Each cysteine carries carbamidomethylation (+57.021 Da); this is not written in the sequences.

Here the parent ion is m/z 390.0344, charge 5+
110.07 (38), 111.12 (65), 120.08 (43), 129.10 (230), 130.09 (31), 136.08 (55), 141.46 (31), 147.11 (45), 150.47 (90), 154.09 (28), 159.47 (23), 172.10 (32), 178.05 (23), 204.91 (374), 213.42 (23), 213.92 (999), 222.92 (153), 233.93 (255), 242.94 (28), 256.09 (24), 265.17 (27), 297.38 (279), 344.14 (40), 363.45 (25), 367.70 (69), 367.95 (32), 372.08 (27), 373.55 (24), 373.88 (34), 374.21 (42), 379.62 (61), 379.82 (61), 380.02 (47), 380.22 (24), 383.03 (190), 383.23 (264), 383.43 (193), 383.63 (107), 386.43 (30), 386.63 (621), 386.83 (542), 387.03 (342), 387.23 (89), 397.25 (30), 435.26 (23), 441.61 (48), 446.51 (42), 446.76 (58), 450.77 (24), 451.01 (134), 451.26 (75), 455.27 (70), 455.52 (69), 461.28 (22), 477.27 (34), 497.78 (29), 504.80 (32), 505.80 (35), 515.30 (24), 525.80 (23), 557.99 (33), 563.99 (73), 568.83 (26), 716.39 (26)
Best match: KKFIRHQSDRYVKIK, 0.90
Mods: none; Elemental formula: C89H148N28O21; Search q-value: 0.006; Organism: Homo sapiens; Stretches of unproven order: F3-I4, R5-H6, D9-I14
Fragment annotation:
110.07 38 imm H
111.12 65 unassigned
120.08 43 imm F
129.10 230 b2++
130.09 31 y1-NH3
136.08 55 imm Y
141.46 31 unassigned
147.11 45 y1
150.47 90 unassigned
154.09 28 unassigned
159.47 23 unassigned
172.10 32 unassigned
178.05 23 unassigned
204.91 374 unassigned
213.42 23 unassigned
213.92 999 unassigned
222.92 153 unassigned
233.93 255 unassigned
242.94 28 unassigned
256.09 24 unassigned
265.17 27 unassigned
297.38 279 unassigned
344.14 40 unassigned
363.45 25 unassigned
367.70 69 unassigned
367.95 32 unassigned
372.08 27 unassigned
373.55 24 unassigned
373.88 34 unassigned
374.21 42 unassigned
379.62 61 unassigned
379.82 61 unassigned
380.02 47 unassigned
380.22 24 unassigned
383.03 190 unassigned
383.23 264 unassigned
383.43 193 unassigned
383.63 107 unassigned
386.43 30 prec-H2O^5
386.63 621 prec-NH3^5
386.83 542 prec-NH3^5 M+1
387.03 342 prec-NH3^5 M+2
387.23 89 prec-NH3^5 M+3
397.25 30 b6-NH3++
435.26 23 unassigned
441.61 48 unassigned
446.51 42 unassigned
446.76 58 unassigned
450.77 24 unassigned
451.01 134 unassigned
451.26 75 unassigned
455.27 70 unassigned
455.52 69 unassigned
461.28 22 y7++
477.27 34 y11+++
497.78 29 unassigned
504.80 32 y8++
505.80 35 unassigned
515.30 24 unassigned
525.80 23 unassigned
557.99 33 unassigned
563.99 73 y13+++
568.83 26 y9++
716.39 26 unassigned

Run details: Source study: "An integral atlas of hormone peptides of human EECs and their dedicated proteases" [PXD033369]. The sample was sourced from Homo sapiens. Conditions of this sample: genotype: CPE knockout. Peptides analyzed as is, no protease digest. Mass spectrometer: Orbitrap Exploris 480.